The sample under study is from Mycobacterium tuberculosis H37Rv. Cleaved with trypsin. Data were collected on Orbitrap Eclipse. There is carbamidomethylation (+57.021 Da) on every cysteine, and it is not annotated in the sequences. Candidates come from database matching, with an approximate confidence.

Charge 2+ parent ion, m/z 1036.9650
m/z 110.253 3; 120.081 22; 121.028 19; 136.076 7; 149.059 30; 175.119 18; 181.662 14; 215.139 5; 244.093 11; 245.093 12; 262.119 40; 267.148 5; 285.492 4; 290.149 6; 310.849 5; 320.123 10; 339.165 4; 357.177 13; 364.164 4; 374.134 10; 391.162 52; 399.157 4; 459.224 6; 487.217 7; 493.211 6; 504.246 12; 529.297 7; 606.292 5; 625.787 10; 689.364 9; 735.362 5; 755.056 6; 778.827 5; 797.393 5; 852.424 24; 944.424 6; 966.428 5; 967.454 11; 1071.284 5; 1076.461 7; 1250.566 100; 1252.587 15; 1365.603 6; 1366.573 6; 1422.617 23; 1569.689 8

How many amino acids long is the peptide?
It contains 18 residues.

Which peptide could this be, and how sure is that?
{"FNELFGDPDADYSQALDR": 0.99}

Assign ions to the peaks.
1250.566 y11 | 391.162 b3 | 262.119 b2 | 852.424 y7 | 1422.617 y13 | 120.081 imm F | 175.119 y1 | 357.177 NEL internal | 245.093 b2-NH3 | 504.246 b4 | 967.454 y8 | 244.093 NE internal | 374.134 b3-NH3 | 320.123 FGD internal | 625.787 y11^2 | 689.364 y6 | 1569.689 y14 | 136.076 imm Y | 487.217 b4-NH3 | 290.149 y2 | 1365.603 y12 | 1366.573 b12-H2O | 339.165 NEL-H2O internal

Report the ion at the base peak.
m/z 1250.566 = y11; the last 11 residues (PDADYSQALDR), charge 1+.

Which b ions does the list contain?
b2, b3 and b4.